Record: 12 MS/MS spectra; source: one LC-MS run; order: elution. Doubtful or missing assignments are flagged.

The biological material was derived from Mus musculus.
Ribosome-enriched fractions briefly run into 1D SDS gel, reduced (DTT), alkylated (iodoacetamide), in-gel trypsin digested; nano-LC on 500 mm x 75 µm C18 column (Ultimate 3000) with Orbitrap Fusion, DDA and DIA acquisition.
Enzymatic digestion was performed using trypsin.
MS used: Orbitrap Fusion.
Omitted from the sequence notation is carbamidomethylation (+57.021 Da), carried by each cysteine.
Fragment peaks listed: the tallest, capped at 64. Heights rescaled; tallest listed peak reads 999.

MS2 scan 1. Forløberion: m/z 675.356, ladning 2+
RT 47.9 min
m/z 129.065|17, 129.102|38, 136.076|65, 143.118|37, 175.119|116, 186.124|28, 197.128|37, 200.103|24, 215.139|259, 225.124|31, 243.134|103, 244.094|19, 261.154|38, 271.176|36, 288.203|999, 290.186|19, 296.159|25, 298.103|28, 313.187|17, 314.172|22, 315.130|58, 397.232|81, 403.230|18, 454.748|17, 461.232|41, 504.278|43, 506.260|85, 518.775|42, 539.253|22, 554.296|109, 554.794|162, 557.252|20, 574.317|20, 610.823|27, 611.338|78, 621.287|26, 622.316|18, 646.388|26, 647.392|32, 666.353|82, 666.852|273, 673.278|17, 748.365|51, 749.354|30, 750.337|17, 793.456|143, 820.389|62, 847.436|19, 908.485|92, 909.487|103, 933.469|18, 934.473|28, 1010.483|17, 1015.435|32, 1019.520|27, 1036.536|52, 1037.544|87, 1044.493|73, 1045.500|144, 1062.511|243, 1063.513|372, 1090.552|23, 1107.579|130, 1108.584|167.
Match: QEVVLNYESLR
Assignment confidence: tentative, 45%
Other possibilities: other [tentative, 55%]
Matched peaks:
m/z 129.065|17 ?, 129.102|38 ?, 136.076|65 imm. Y, 143.118|37 ?, 175.119|116 y1, 186.124|28 ?, 197.128|37 ?, 200.103|24 ?, 215.139|259 ?, 225.124|31 ?, 243.134|103 ?, 244.094|19 ?, 261.154|38 ?, 271.176|36 y2-NH3, 288.203|999 y2, 290.186|19 ?, 296.159|25 ?, 298.103|28 ?, 313.187|17 ?, 314.172|22 ?, 315.130|58 ?, 397.232|81 ?, 403.230|18 ?, 454.748|17 ?, 461.232|41 ?, 504.278|43 y4, 506.260|85 ?, 518.775|42 ?, 539.253|22 ?, 554.296|109 ?, 554.794|162 ?, 557.252|20 ?, 574.317|20 ?, 610.823|27 ?, 611.338|78 ?, 621.287|26 ?, 622.316|18 ?, 646.388|26 ?, 647.392|32 ?, 666.353|82 precursor-H2O(2+), 666.852|273 ?, 673.278|17 ?, 748.365|51 ?, 749.354|30 ?, 750.337|17 ?, 793.456|143 ?, 820.389|62 ?, 847.436|19 ?, 908.485|92 ?, 909.487|103 ?, 933.469|18 ?, 934.473|28 ?, 1010.483|17 ?, 1015.435|32 ?, 1019.520|27 ?, 1036.536|52 ?, 1037.544|87 ?, 1044.493|73 b9-H2O, 1045.500|144 ?, 1062.511|243 b9, 1063.513|372 ?, 1090.552|23 ?, 1107.579|130 ?, 1108.584|167 ?.

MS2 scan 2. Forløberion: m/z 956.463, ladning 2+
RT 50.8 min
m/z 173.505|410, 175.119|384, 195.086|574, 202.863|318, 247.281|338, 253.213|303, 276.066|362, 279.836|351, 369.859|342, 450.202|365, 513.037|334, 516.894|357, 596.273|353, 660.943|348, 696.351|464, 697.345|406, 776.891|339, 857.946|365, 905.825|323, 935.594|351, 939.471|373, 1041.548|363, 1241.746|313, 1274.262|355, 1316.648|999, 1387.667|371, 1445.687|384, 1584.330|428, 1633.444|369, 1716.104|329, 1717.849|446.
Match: GHSSVGAPETEAFLQPER
Assignment confidence: tentative, 60%
Other possibilities: other [tentative, 40%]
Matched peaks:
m/z 173.505|410 ?, 175.119|384 y1, 195.086|574 b2, 202.863|318 ?, 247.281|338 ?, 253.213|303 ?, 276.066|362 ?, 279.836|351 ?, 369.859|342 ?, 450.202|365 b5-H2O, 513.037|334 ?, 516.894|357 ?, 596.273|353 b7, 660.943|348 ?, 696.351|464 ?, 697.345|406 ?, 776.891|339 ?, 857.946|365 ?, 905.825|323 ?, 935.594|351 ?, 939.471|373 ?, 1041.548|363 ?, 1241.746|313 ?, 1274.262|355 ?, 1316.648|999 y11, 1387.667|371 y12, 1445.687|384 ?, 1584.330|428 ?, 1633.444|369 ?, 1716.104|329 ?, 1717.849|446 y16.

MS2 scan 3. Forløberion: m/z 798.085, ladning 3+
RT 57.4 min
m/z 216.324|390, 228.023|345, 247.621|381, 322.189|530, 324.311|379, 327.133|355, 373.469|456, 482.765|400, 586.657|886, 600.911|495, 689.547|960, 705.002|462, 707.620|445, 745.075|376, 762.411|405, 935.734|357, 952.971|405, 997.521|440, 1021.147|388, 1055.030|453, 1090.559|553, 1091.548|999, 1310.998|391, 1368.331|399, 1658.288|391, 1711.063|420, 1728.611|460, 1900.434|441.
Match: IVADAANVDGRENLVAIHPDFR
Assignment confidence: tentative, 60%
Other possibilities: other [tentative, 40%]
Matched peaks:
m/z 216.324|390 ?, 228.023|345 ?, 247.621|381 ?, 322.189|530 y2, 324.311|379 ?, 327.133|355 ?, 373.469|456 ?, 482.765|400 ?, 586.657|886 ?, 600.911|495 ?, 689.547|960 ?, 705.002|462 ?, 707.620|445 ?, 745.075|376 ?, 762.411|405 y13(2+), 935.734|357 ?, 952.971|405 ?, 997.521|440 y18(2+), 1021.147|388 ?, 1055.030|453 y19(2+), 1090.559|553 y20(2+), 1091.548|999 ?, 1310.998|391 ?, 1368.331|399 ?, 1658.288|391 ?, 1711.063|420 ?, 1728.611|460 ?, 1900.434|441 ?.

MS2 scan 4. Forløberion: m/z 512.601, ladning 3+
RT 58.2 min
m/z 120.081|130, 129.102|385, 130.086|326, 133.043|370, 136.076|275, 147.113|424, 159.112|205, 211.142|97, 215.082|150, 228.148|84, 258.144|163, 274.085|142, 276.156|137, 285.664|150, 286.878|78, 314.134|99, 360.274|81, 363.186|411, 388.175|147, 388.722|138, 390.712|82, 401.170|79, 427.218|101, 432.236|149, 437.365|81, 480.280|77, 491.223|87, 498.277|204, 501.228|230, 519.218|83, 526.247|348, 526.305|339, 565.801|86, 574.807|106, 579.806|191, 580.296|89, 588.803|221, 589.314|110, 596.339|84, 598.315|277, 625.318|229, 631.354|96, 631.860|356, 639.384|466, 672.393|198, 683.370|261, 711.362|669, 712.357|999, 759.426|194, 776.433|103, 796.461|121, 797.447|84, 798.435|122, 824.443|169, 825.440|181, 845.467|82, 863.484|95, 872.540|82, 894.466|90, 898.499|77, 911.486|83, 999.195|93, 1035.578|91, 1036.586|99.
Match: [+42.0106]-ACARPLISVYSEK
Assignment confidence: firm, 99%
Chemical formula: C67H110N18O21S; Matched intensity: 56%; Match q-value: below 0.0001; Source protein: Large ribosomal subunit protein uL4 (Rpl4, Q9D8E6); Taxon: Mus musculus
Matched peaks:
m/z 120.081|130 ?, 129.102|385 y1-H2O, 130.086|326 y1-NH3, 133.043|370 imm. C(cam), 136.076|275 imm. Y, 147.113|424 y1, 159.112|205 ?, 211.142|97 internal PL, 215.082|150 ?, 228.148|84 ?, 258.144|163 y2-H2O, 274.085|142 b2, 276.156|137 y2, 285.664|150 ?, 286.878|78 ?, 314.134|99 ?, 360.274|81 ?, 363.186|411 y3, 388.175|147 internal CAR, 388.722|138 ?, 390.712|82 ?, 401.170|79 ?, 427.218|101 ?, 432.236|149 ?, 437.365|81 ?, 480.280|77 ?, 491.223|87 ?, 498.277|204 ?, 501.228|230 b4, 519.218|83 ?, 526.247|348 y4, 526.305|339 ?, 565.801|86 ?, 574.807|106 ?, 579.806|191 ?, 580.296|89 ?, 588.803|221 ?, 589.314|110 ?, 596.339|84 y10(2+), 598.315|277 ?, 625.318|229 y5, 631.354|96 ?, 631.860|356 y11(2+), 639.384|466 ?, 672.393|198 ?, 683.370|261 a6, 711.362|669 b6, 712.357|999 y6, 759.426|194 ?, 776.433|103 ?, 796.461|121 ?, 797.447|84 ?, 798.435|122 ?, 824.443|169 b7, 825.440|181 y7, 845.467|82 ?, 863.484|95 ?, 872.540|82 ?, 894.466|90 b8-NH3, 898.499|77 ?, 911.486|83 b8, 999.195|93 ?, 1035.578|91 y9, 1036.586|99 y9 M+1.

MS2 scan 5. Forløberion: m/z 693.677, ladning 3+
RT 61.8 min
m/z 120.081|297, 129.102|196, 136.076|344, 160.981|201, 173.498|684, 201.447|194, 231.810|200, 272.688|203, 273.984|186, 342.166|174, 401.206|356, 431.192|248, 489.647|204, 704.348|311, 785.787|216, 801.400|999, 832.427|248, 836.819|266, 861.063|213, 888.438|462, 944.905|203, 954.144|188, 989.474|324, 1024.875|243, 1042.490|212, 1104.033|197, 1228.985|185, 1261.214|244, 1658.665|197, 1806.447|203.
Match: EGYVLQTEVATSPSGAWQR
Assignment confidence: tentative, 60%
Other possibilities: other [tentative, 40%]
Matched peaks:
m/z 120.081|297 ?, 129.102|196 ?, 136.076|344 imm. Y, 160.981|201 ?, 173.498|684 ?, 201.447|194 ?, 231.810|200 ?, 272.688|203 ?, 273.984|186 ?, 342.166|174 ?, 401.206|356 y7(2+), 431.192|248 b4-H2O, 489.647|204 ?, 704.348|311 y6, 785.787|216 ?, 801.400|999 y7, 832.427|248 ?, 836.819|266 ?, 861.063|213 ?, 888.438|462 y8, 944.905|203 ?, 954.144|188 ?, 989.474|324 y9, 1024.875|243 ?, 1042.490|212 y10-H2O, 1104.033|197 ?, 1228.985|185 ?, 1261.214|244 ?, 1658.665|197 ?, 1806.447|203 ?.

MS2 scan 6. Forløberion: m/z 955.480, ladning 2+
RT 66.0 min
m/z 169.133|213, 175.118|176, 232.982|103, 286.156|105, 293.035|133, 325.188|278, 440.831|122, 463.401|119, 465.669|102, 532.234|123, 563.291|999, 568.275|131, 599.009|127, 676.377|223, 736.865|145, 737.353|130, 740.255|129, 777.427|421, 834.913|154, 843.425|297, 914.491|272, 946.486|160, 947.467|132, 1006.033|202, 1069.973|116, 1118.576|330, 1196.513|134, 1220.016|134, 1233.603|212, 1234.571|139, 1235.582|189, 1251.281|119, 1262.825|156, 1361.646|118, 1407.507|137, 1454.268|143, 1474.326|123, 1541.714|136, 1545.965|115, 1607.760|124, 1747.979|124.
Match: [-17.0265]-QLPVQQDGFHTLPYQR
Assignment confidence: firm, 99%
Chemical formula: C87H128N24O25; Matched intensity: 57%; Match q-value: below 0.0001; Source protein: Disks large-associated protein 3 (Dlgap3, Q6PFD5); Taxon: Mus musculus
Matched peaks:
m/z 169.133|213 ?, 175.118|176 y1, 232.982|103 ?, 286.156|105 y2-NH3, 293.035|133 ?, 325.188|278 internal PVQ, 440.831|122 ?, 463.401|119 ?, 465.669|102 ?, 532.234|123 ?, 563.291|999 y4, 568.275|131 internal PVQQD, 599.009|127 ?, 676.377|223 y5, 736.865|145 ?, 737.353|130 ?, 740.255|129 ?, 777.427|421 y6, 834.913|154 y14-NH3(2+), 843.425|297 y14(2+), 914.491|272 y7, 946.486|160 precursor-H2O(2+), 947.467|132 ?, 1006.033|202 ?, 1069.973|116 ?, 1118.576|330 y9, 1196.513|134 ?, 1220.016|134 ?, 1233.603|212 y10, 1234.571|139 b11, 1235.582|189 b11 M+1, 1251.281|119 ?, 1262.825|156 ?, 1361.646|118 y11, 1407.507|137 ?, 1454.268|143 ?, 1474.326|123 ?, 1541.714|136 ?, 1545.965|115 ?, 1607.760|124 b14, 1747.979|124 ?.

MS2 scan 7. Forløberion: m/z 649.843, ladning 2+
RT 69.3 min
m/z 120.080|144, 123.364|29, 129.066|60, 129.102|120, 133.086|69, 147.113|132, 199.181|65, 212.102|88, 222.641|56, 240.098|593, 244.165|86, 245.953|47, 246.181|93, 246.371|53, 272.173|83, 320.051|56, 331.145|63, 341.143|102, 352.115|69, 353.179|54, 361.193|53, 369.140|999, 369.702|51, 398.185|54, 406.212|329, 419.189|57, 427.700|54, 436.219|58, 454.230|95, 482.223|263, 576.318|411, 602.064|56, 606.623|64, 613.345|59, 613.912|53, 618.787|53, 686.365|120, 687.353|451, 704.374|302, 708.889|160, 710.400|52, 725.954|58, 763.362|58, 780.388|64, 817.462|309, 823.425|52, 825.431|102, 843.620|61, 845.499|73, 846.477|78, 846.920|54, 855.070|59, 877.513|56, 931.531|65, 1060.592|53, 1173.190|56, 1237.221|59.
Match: [-17.0265]-QQELIQGICVK
Assignment confidence: firm, 99%
Chemical formula: C56H95N15O18S; Matched intensity: 64%; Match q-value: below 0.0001; Source protein: Sideroflexin-2 (Sfxn2, Q925N2); Taxon: Mus musculus
Matched peaks:
m/z 120.080|144 ?, 123.364|29 ?, 129.066|60 ?, 129.102|120 y1-H2O, 133.086|69 ?, 147.113|132 y1, 199.181|65 ?, 212.102|88 a2, 222.641|56 ?, 240.098|593 b2, 244.165|86 ?, 245.953|47 ?, 246.181|93 y2, 246.371|53 ?, 272.173|83 ?, 320.051|56 ?, 331.145|63 internal GIC, 341.143|102 a3, 352.115|69 b3-NH3, 353.179|54 ?, 361.193|53 ?, 369.140|999 b3, 369.702|51 ?, 398.185|54 ?, 406.212|329 y3, 419.189|57 ?, 427.700|54 ?, 436.219|58 ?, 454.230|95 a4, 482.223|263 b4, 576.318|411 y5, 602.064|56 ?, 606.623|64 ?, 613.345|59 ?, 613.912|53 ?, 618.787|53 ?, 686.365|120 ?, 687.353|451 y6-NH3, 704.374|302 y6, 708.889|160 ?, 710.400|52 ?, 725.954|58 ?, 763.362|58 b7-NH3, 780.388|64 b7, 817.462|309 y7, 823.425|52 ?, 825.431|102 ?, 843.620|61 ?, 845.499|73 ?, 846.477|78 ?, 846.920|54 ?, 855.070|59 ?, 877.513|56 ?, 931.531|65 ?, 1060.592|53 ?, 1173.190|56 ?, 1237.221|59 ?.

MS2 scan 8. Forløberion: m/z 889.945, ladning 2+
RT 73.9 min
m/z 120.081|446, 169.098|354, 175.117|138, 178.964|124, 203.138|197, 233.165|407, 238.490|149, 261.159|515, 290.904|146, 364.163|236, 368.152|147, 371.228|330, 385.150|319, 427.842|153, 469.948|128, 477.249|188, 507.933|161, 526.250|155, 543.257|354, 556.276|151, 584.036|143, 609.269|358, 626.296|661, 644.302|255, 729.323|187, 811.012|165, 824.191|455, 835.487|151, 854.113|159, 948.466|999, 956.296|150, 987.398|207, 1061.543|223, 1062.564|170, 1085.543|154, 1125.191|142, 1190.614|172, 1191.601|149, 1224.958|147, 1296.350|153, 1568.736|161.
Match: FIVNDELPTCILCGK
Assignment confidence: good, 90%
Chemical formula: C78H127N19O24S2; Matched intensity: 34%; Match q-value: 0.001; Source protein: Dimethylaniline monooxygenase [N-oxide-forming] 4 (Fmo4, Q8VHG0); Taxon: Mus musculus
Matched peaks:
m/z 120.081|446 imm. F, 169.098|354 ?, 175.117|138 ?, 178.964|124 ?, 203.138|197 ?, 233.165|407 a2, 238.490|149 ?, 261.159|515 b2, 290.904|146 ?, 364.163|236 y3, 368.152|147 ?, 371.228|330 ?, 385.150|319 ?, 427.842|153 ?, 469.948|128 ?, 477.249|188 y4, 507.933|161 ?, 526.250|155 ?, 543.257|354 ?, 556.276|151 ?, 584.036|143 ?, 609.269|358 ?, 626.296|661 ?, 644.302|255 y11-H2O(2+), 729.323|187 ?, 811.012|165 ?, 824.191|455 ?, 835.487|151 ?, 854.113|159 ?, 948.466|999 y8, 956.296|150 ?, 987.398|207 ?, 1061.543|223 y9, 1062.564|170 ?, 1085.543|154 ?, 1125.191|142 ?, 1190.614|172 y10, 1191.601|149 ?, 1224.958|147 ?, 1296.350|153 ?, 1568.736|161 ?.

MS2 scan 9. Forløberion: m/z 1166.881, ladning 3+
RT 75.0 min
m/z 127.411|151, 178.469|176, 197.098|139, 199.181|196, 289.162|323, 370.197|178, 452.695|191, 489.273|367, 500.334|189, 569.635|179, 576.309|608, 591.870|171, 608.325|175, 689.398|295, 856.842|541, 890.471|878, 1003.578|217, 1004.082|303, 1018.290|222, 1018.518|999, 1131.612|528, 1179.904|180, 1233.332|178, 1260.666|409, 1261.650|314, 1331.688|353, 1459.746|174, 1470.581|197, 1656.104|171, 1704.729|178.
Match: NSCISEEERDAYEELLTQAEIQSNISTVNR
Assignment confidence: good, 90%
Chemical formula: C143H232N42O58S; Matched intensity: 60%; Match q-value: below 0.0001; Source protein: Ras GTPase-activating-like protein IQGAP2 (Iqgap2, Q3UQ44); Taxon: Mus musculus
Matched peaks:
m/z 127.411|151 ?, 178.469|176 ?, 197.098|139 ?, 199.181|196 ?, 289.162|323 y2, 370.197|178 ?, 452.695|191 ?, 489.273|367 y4, 500.334|189 ?, 569.635|179 ?, 576.309|608 y5, 591.870|171 ?, 608.325|175 ?, 689.398|295 y6, 856.842|541 b14(2+), 890.471|878 y8, 1003.578|217 ?, 1004.082|303 ?, 1018.290|222 ?, 1018.518|999 y9, 1131.612|528 y10, 1179.904|180 ?, 1233.332|178 ?, 1260.666|409 y11, 1261.650|314 ?, 1331.688|353 y12, 1459.746|174 y13, 1470.581|197 ?, 1656.104|171 ?, 1704.729|178 ?.

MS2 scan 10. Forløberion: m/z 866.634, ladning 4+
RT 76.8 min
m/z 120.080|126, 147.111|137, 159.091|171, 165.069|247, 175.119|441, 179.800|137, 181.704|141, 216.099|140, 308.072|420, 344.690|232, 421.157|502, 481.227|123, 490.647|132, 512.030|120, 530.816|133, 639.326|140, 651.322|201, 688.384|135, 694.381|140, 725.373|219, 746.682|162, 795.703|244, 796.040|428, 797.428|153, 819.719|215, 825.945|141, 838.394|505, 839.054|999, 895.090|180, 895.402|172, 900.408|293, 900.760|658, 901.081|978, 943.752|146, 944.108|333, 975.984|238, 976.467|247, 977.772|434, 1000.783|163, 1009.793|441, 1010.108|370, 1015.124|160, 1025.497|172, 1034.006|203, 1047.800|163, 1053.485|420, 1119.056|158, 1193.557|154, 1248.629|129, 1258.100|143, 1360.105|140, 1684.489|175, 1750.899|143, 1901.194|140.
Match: M[+15.9949]CINTEWGAFGDDGSLEDIRTEFDRELDR
Assignment confidence: good, 90%
Chemical formula: C145H219N41O54S2; Matched intensity: 31%; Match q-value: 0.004; Source protein: Hexokinase-1 (Hk1, P17710); Taxon: Mus musculus
Matched peaks:
m/z 120.080|126 imm. F, 147.111|137 ?, 159.091|171 imm. W, 165.069|247 ?, 175.119|441 y1, 179.800|137 ?, 181.704|141 ?, 216.099|140 ?, 308.072|420 b2, 344.690|232 y5(2+), 421.157|502 b3, 481.227|123 ?, 490.647|132 ?, 512.030|120 ?, 530.816|133 ?, 639.326|140 ?, 651.322|201 ?, 688.384|135 y5, 694.381|140 ?, 725.373|219 y11(2+), 746.682|162 y19(3+), 795.703|244 y20(3+), 796.040|428 y20(3+) M+1, 797.428|153 ?, 819.719|215 ?, 825.945|141 ?, 838.394|505 y22(3+), 839.054|999 ?, 895.090|180 ?, 895.402|172 ?, 900.408|293 y23(3+), 900.760|658 ?, 901.081|978 ?, 943.752|146 ?, 944.108|333 ?, 975.984|238 y16(2+), 976.467|247 ?, 977.772|434 ?, 1000.783|163 ?, 1009.793|441 ?, 1010.108|370 ?, 1015.124|160 y26(3+), 1025.497|172 ?, 1034.006|203 ?, 1047.800|163 ?, 1053.485|420 ?, 1119.056|158 ?, 1193.557|154 ?, 1248.629|129 ?, 1258.100|143 ?, 1360.105|140 ?, 1684.489|175 ?, 1750.899|143 ?, 1901.194|140 ?.

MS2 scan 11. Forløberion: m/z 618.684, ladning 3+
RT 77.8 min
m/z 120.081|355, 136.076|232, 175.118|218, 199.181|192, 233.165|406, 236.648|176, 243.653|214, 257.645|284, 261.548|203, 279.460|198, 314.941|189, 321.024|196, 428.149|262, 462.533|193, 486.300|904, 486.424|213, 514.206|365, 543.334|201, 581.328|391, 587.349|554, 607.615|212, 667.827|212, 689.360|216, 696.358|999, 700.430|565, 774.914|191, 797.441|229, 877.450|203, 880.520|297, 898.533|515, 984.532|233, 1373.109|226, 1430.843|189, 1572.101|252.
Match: LFPPSSLVDPTLTPLTR
Assignment confidence: good, 90%
Chemical formula: C86H140N20O25; Matched intensity: 44%; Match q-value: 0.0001; Source protein: Regulating synaptic membrane exocytosis protein 1 (Rims1, Q99NE5); Taxon: Mus musculus
Matched peaks:
m/z 120.081|355 imm. F, 136.076|232 ?, 175.118|218 y1, 199.181|192 ?, 233.165|406 a2, 236.648|176 ?, 243.653|214 y4(2+), 257.645|284 ?, 261.548|203 ?, 279.460|198 ?, 314.941|189 ?, 321.024|196 ?, 428.149|262 ?, 462.533|193 ?, 486.300|904 y4, 486.424|213 ?, 514.206|365 ?, 543.334|201 ?, 581.328|391 internal PPSSLV, 587.349|554 y5, 607.615|212 ?, 667.827|212 ?, 689.360|216 ?, 696.358|999 ?, 700.430|565 y6, 774.914|191 ?, 797.441|229 y15(2+), 877.450|203 ?, 880.520|297 y8-H2O, 898.533|515 y8, 984.532|233 ?, 1373.109|226 ?, 1430.843|189 ?, 1572.101|252 ?.

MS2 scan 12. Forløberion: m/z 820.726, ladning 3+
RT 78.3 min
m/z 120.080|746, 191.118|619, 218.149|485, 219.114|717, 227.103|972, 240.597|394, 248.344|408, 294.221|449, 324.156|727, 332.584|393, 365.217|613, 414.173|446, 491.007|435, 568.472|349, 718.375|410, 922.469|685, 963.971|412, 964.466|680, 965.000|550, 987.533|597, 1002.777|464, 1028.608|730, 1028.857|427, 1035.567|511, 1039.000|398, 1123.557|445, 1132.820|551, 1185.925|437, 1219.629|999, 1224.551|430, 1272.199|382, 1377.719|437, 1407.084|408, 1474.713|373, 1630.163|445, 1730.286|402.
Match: AFADEPPEPEASPSLWEIEFAK
Assignment confidence: good, 90%
Chemical formula: C114H162N24O37; Matched intensity: 42%; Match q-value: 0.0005; Source protein: Small ribosomal subunit protein mS31 (Mrps31, Q61733); Taxon: Mus musculus
Matched peaks:
m/z 120.080|746 imm. F, 191.118|619 a2, 218.149|485 y2, 219.114|717 b2, 227.103|972 ?, 240.597|394 ?, 248.344|408 ?, 294.221|449 ?, 324.156|727 internal EPP, 332.584|393 ?, 365.217|613 y3, 414.173|446 ?, 491.007|435 ?, 568.472|349 ?, 718.375|410 y6-H2O, 922.469|685 y7, 963.971|412 y17(2+), 964.466|680 y17(2+) M+1, 965.000|550 ?, 987.533|597 ?, 1002.777|464 ?, 1028.608|730 ?, 1028.857|427 ?, 1035.567|511 y8, 1039.000|398 ?, 1123.557|445 ?, 1132.820|551 ?, 1185.925|437 ?, 1219.629|999 y10, 1224.551|430 ?, 1272.199|382 ?, 1377.719|437 y12, 1407.084|408 ?, 1474.713|373 ?, 1630.163|445 ?, 1730.286|402 ?.